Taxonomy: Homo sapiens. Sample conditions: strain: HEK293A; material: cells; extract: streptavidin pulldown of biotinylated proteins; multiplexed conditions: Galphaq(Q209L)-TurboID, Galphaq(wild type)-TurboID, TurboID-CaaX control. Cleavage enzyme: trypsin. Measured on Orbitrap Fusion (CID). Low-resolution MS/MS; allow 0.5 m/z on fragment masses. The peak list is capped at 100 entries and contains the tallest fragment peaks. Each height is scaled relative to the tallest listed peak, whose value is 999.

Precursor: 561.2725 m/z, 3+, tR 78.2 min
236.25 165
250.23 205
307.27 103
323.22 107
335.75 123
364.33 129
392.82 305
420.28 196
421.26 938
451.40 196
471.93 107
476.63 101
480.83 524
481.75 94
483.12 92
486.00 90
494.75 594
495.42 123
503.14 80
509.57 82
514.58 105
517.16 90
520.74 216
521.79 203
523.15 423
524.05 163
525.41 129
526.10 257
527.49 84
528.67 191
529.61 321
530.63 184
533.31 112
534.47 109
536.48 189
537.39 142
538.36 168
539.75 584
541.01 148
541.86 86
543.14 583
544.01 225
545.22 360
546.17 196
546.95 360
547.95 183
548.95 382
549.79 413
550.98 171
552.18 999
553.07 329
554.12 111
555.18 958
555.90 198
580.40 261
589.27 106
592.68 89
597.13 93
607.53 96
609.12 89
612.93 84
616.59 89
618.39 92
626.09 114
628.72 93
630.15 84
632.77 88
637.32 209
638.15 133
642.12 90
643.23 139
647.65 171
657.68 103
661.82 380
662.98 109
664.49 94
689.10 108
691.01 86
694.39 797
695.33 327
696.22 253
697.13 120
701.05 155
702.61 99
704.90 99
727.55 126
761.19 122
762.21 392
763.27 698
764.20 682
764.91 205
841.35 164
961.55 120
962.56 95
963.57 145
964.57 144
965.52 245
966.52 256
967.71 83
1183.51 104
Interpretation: (+304.21)-H(+57.02)GGGGGGFGGGGFGSR
Posterior probability: 0.70
Neutral mass: 1680.796 Da
Peak assignments: 637.32 = y7, 694.39 = y8, 1183.51 = y15, 250.23 = b1++, 307.27 = b3++, 335.75 = b4++, 727.55 = b5, 364.33 = b5++, 392.82 = b6++, 494.75 = b8++, 552.18 = b10++, 609.12 = b12++, 538.36 = b2-H2O, 421.26 = y9++ or b7++, 523.15 = y5 or b9++, 580.40 = y6 or b11++, 841.35 = y9 or b7, 695.33 = y8 isotope